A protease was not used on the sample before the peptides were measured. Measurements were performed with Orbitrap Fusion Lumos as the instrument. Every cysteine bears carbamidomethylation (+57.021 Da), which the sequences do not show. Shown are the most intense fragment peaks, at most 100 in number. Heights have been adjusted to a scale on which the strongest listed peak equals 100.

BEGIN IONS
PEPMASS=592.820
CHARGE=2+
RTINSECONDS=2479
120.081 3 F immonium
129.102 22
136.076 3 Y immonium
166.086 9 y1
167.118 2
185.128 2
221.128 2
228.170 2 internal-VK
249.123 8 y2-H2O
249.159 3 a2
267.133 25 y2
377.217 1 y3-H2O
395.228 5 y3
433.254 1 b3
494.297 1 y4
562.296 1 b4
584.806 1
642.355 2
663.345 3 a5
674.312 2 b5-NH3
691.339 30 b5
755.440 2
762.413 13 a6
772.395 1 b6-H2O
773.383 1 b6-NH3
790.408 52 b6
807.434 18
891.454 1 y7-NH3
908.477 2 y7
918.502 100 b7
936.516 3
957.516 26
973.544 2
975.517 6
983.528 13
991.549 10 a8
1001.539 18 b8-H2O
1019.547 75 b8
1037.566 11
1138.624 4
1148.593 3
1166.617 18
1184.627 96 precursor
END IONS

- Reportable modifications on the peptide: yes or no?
  None to report.

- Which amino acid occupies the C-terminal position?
  That is phenylalanine (F).

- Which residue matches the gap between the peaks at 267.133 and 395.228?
  The gap is 128.095, which matches lysine (K), residue mass 128.095.

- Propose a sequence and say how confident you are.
  YLREEVKTF, probability 0.99

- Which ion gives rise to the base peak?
  The m/z 918.502 peak is b7, meaning the first 7 residues (YLREEVK), charge 1+.

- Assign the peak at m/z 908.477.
  Ion y7 is the peak at m/z 908.477: the last 7 residues (REEVKTF), charge 1+.

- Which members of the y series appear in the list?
  y1, y2, y3, y4 and y7.